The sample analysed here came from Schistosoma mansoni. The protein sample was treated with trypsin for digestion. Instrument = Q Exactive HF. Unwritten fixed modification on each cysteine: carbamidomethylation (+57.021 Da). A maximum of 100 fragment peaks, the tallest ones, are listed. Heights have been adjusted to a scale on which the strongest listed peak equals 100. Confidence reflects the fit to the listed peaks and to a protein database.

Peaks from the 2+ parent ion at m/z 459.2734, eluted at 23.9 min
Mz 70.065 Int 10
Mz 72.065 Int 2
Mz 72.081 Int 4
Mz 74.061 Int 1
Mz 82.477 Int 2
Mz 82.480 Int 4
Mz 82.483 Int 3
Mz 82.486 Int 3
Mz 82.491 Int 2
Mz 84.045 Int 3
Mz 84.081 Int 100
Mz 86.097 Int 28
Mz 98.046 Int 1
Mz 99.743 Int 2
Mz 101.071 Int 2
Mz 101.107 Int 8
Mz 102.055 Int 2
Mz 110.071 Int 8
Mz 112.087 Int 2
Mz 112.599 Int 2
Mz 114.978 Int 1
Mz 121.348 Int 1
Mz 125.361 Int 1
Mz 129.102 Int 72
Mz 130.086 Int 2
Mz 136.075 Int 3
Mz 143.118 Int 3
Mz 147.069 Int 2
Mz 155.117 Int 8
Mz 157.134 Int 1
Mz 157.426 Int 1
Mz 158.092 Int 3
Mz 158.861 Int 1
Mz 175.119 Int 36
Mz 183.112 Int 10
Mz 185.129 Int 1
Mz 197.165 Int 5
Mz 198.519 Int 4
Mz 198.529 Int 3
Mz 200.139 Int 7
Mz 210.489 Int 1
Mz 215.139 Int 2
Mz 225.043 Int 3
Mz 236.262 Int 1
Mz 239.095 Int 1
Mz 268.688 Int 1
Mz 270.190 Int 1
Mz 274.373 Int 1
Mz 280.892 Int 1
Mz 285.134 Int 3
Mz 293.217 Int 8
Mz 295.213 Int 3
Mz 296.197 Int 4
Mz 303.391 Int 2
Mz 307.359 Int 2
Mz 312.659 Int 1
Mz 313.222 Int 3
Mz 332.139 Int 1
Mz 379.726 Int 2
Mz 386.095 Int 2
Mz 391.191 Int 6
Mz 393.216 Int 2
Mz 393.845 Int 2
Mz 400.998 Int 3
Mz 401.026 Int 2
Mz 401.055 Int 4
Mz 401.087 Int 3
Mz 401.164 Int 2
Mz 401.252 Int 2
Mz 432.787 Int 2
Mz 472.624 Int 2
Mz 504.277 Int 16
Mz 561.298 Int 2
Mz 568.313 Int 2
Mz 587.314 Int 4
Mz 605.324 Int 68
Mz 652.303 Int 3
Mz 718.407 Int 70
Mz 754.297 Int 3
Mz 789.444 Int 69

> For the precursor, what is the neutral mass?
M = (m/z − 1.00728) × 2 = 916.532 Da.

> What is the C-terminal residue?
R = arginine.

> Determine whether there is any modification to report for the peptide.
No, none.

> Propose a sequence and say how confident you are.
KAITLTDR
Reliability: 0.99

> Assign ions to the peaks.
74.061 is T immonium | 84.081 is K-NH3 immonium | 86.097 is L/I immonium | 101.107 is a1+ | 112.087 is R-NH3 immonium | 157.134 is int. AI-CO | 158.092 is y1-NH3+ | 175.119 is y1+ | 183.112 is b2-NH3+ | 185.129 is int. AI | 200.139 is b2+ | 215.139 is int. IT | 295.213 is b3-H2O+ | 296.197 is b3-NH3+ | 313.222 is b3+ | 391.191 is y3+ | 504.277 is y4+ | 587.314 is y5-H2O+ | 605.324 is y5+ | 718.407 is y6+ | 789.444 is y7+

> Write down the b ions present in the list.
b2 and b3.

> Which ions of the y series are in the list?
y1, y3, y4, y5, y6 and y7.

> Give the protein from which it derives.
Major vault protein (A0A5K4F4G0), residues 218 to 225 (shared; other genes: 1).